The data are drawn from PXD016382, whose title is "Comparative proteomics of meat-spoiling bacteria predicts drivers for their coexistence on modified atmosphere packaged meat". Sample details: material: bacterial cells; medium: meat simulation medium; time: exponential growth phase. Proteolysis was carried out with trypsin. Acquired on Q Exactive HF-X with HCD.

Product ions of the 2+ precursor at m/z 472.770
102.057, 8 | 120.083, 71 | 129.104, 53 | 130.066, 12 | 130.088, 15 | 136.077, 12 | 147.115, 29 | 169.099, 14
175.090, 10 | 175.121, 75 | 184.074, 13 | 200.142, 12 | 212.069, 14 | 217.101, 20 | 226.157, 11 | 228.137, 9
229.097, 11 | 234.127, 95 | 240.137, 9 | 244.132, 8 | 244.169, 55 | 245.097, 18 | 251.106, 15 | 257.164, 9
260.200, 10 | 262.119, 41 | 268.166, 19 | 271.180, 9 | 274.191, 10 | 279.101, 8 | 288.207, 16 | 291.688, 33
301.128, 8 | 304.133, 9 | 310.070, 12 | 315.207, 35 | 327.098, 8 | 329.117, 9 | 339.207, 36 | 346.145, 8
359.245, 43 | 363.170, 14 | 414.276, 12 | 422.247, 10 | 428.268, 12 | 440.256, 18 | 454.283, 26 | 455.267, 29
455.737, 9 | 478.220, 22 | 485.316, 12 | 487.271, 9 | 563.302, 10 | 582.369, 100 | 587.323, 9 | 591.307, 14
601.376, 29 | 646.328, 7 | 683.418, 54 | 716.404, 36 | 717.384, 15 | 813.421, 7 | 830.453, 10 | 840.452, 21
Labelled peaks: y1 = 147.115, y2 = 244.169, y3 = 315.207, y4 = 414.276, y5 = 485.316, y6 = 582.369, y6^2+ = 291.688, y7 = 683.418, b2 = 262.119, b3 = 363.170, y1-18 = 129.104, y1-17 = 130.088, y2-18 = 226.157, b2-17 = 245.097, b3-17 = 346.145, a2 = 234.127, int(PA) = 169.099, int(PAVA) = 339.207, imm(F) = 120.083
Hits:
1. NFTPAVAPK (99%)
Formula: C44H69N11O12; Calculated mass: 943.5127 Da; Neutral mass: 943.525 Da